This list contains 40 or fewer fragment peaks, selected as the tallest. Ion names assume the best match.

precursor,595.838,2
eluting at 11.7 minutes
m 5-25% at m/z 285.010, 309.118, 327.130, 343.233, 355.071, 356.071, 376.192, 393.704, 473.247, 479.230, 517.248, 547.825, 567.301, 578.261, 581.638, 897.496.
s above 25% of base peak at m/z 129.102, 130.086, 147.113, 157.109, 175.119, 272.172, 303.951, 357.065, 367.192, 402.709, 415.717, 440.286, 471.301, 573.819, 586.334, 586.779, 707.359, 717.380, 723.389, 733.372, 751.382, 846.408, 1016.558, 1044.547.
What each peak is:
mz,ion
129.10,y(1)-H2O
130.09,y(1)-NH3
147.11,y(1)
343.23,y(3)
367.19,b(7)-H2O^2+
376.19,b(7)^2+
415.72,b(8)-H2O^2+
440.29,y(4)
473.25,b(9)^2+
723.39,a(7)
733.37,b(7)-H2O
751.38,b(7)
897.50,y(9)
1016.56,y(10)-H2O
1044.55,b(10)
Best candidate: RHPTGTTPPVK
Estimated confidence: 99%
Chemical formula: C52H87N17O15 | Intensity explained: 42% | Bonds covered: 5 of 10 | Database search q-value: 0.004 | From protein: Paired amphipathic helix protein Sin3a (SIN3A, Q96ST3) | Protein positions: 429-439 | Protein's organism: Homo sapiens | Order not fixed by the main ion series: R1-H2, P3-T7

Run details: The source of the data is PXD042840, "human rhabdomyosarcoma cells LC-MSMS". The origin of the sample is Homo sapiens. The sample: strain: RD cell line; EV-A71 strain H; material: cells; medium: DMEM with 2% FBS; treatment: EV-A71 infection + vehicle (PBS); dose: MOI 0.01; time: 24 h. Digestion: trypsin. The spectra come from Q Exactive HF, and fragmentation was by HCD.